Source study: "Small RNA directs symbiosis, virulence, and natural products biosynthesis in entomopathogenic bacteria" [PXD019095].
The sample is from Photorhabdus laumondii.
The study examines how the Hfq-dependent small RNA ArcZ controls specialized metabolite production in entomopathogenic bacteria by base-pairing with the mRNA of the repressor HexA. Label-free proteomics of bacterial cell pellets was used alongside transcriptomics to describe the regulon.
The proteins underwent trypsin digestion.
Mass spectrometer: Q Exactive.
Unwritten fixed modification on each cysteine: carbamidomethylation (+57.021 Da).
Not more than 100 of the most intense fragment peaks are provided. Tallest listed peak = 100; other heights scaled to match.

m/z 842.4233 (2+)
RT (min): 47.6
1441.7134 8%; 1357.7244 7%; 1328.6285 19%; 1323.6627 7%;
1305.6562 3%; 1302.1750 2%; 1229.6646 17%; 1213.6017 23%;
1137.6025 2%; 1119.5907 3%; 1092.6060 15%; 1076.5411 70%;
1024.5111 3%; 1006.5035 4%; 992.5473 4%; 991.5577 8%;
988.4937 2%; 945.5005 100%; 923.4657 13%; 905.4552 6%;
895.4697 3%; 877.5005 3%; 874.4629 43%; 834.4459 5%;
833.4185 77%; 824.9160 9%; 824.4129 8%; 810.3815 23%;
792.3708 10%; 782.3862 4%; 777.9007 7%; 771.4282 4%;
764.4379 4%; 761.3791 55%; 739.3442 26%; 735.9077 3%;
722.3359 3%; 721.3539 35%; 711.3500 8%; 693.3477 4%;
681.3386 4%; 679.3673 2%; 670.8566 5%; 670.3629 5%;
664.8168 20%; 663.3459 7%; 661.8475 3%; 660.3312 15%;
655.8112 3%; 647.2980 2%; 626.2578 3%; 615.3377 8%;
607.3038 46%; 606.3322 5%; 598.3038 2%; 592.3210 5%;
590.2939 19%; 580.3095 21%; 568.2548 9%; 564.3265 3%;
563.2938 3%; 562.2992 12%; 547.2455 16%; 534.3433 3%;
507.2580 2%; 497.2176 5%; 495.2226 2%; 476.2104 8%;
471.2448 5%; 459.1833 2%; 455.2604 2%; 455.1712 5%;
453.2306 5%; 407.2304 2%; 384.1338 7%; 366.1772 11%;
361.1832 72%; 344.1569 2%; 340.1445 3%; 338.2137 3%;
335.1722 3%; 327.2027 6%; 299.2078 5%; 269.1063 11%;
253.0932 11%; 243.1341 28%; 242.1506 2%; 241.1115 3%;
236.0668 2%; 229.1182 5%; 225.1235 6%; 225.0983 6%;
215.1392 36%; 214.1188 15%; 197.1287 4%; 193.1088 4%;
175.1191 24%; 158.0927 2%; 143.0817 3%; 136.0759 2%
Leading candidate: EILDHMAITLADGER
Reliability: 0.99
Alternative assignments: nothing close
Chemical formula: C71H118N20O25S; Theoretical neutral mass: 1682.8298 Da; Precursor error: +1.4 ppm; Intensity explained: 78%; Backbone bonds with an ion: 13 of 14; Source protein: Integration host factor subunit beta (ihfB, Q7N6D2); Location: 28-42; Organism: Photorhabdus laumondii; Neutral mass: 1682.832 Da; Stretches of unproven order: G13-E14
Annotated peaks:
* 158.0927 = y1-NH3
* 175.1191 = y1
* 215.1392 = a2
* 225.0983 = internal DH-CO
* 225.1235 = b2-H2O
* 229.1182 = internal LD
* 241.1115 = internal HM-CO
* 243.1341 = b2
* 253.0932 = internal DH
* 269.1063 = internal HM
* 340.1445 = internal HMA
* 344.1569 = y3-NH3
* 361.1832 = y3
* 366.1772 = internal LDH
* 384.1338 = internal DHM
* 453.2306 = b4-H2O
* 455.1712 = internal DHMA
* 459.1833 = y4-NH3
* 471.2448 = b4
* 476.2104 = y4
* 497.2176 = internal LDHM
* 547.2455 = y5
* 590.2939 = b5-H2O
* 598.3038 = y11-H2O++
* 607.3038 = y11++
* 655.8112 = y12-H2O++
* 660.3312 = y6
* 664.8168 = y12++
* 711.3500 = a6
* 721.3539 = y13++
* 739.3442 = b6
* 761.3791 = y7
* 777.9007 = y14++
* 782.3862 = a7
* 792.3708 = b7-H2O
* 810.3815 = b7
* 833.4185 = parent-H2O++
* 874.4629 = y8
* 895.4697 = a8
* 905.4552 = b8-H2O
* 923.4657 = b8
* 945.5005 = y9
* 1006.5035 = b9-H2O
* 1024.5111 = b9
* 1076.5411 = y10
* 1119.5907 = b10-H2O
* 1137.6025 = b10
* 1213.6017 = y11
* 1305.6562 = b12-H2O
* 1323.6627 = b12
* 1328.6285 = y12
* 1441.7134 = y13
Another precursor seems to contribute: AAALQHTNLTEFVLR/2 at m/z 842.46, with b2 143.0817, b3 214.1188, b4 327.2027, b5 455.2604, y4 534.3433, b6 592.3210, y6 764.4379, y8 991.5577, y9 1092.6060, y10 1229.6646, y11 1357.7244